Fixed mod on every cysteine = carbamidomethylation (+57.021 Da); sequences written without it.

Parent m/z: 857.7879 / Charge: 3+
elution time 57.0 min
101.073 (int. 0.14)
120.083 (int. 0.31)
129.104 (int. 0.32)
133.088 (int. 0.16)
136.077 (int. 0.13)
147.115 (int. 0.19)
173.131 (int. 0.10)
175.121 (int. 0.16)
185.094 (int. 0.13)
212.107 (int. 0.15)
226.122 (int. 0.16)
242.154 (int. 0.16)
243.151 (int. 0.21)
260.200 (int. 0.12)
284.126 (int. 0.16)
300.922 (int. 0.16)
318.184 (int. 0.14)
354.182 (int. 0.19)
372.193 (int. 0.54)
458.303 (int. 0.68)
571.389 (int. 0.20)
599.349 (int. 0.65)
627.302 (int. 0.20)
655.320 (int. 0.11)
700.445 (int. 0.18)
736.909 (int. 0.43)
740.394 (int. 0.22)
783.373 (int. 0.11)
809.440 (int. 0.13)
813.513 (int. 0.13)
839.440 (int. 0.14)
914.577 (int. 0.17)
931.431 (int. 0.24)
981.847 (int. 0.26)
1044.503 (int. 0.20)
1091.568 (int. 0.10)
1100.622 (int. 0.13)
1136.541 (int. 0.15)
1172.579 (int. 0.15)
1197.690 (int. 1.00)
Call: NKEW(ox)DELLQTTPGETLEIPTLK
How sure: 70%
Ion assignments:
101.073 → Q immonium
129.104 → y1-H2O
147.115 → y1
226.122 → b2-NH3
242.154 → internal-LQ
243.151 → b2
260.200 → y2
284.126 → internal-PGE
354.182 → b3-H2O
372.193 → b3
458.303 → y4
571.389 → y5
599.349 → y11++
627.302 → internal-PGETLE
813.513 → y7
931.431 → b7
1172.579 → b9
1197.690 → y11

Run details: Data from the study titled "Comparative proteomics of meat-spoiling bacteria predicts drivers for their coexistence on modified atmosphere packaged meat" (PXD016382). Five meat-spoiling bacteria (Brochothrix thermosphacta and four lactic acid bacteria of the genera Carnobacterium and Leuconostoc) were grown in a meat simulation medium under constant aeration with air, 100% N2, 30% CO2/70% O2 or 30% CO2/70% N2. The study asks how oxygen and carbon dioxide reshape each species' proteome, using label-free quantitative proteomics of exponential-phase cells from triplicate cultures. Recorded for this sample: material: bacterial cells; medium: meat simulation medium; time: exponential growth phase. The proteins had been digested by trypsin. Recorded with HCD fragmentation (instrument: Q Exactive HF-X).